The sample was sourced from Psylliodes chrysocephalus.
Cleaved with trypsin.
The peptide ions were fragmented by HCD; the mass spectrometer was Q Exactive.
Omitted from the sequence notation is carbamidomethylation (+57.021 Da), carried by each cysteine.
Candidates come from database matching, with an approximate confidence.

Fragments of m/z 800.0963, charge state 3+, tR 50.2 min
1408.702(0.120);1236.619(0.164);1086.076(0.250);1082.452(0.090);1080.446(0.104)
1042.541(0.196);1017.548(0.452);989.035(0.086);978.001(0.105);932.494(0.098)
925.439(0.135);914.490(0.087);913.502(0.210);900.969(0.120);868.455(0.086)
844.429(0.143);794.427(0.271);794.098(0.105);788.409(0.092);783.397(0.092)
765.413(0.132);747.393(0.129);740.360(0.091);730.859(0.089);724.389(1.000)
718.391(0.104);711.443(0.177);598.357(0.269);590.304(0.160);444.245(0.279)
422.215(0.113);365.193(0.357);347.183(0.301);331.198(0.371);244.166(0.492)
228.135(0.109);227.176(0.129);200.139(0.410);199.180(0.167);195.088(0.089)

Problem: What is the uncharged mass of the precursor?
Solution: 2397.267 Da. Working: subtract the proton mass 1.00728 from the m/z, then multiply by 3.

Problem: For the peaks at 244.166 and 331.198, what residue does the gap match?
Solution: The spacing comes out at 87.032. That corresponds to serine (S), residue mass 87.032.

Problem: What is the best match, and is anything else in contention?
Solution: NIHGLQTLLTAGHESDLPGISPK [99%]

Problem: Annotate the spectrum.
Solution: int HG at 195.088 | int LL-CO at 199.180 | a2 at 200.139 | int LL at 227.176 | b2 at 228.135 | y2 at 244.166 | y3 at 331.198 | b3-H2O at 347.183 | b3 at 365.193 | b4 at 422.215 | y11²⁺ at 590.304 | y6 at 598.357 | y7 at 711.443 | y21³⁺ at 724.389 | p-H2O³⁺ at 794.098 | p-NH3³⁺ at 794.427 | b16²⁺ at 844.429 | b17²⁺ at 900.969 | y9 at 913.502 | y18²⁺ at 932.494 | b19²⁺ at 978.001 | y19²⁺ at 989.035 | y20²⁺ at 1017.548 | y10 at 1042.541 | y21²⁺ at 1086.076 | y12 at 1236.619 | y14 at 1408.702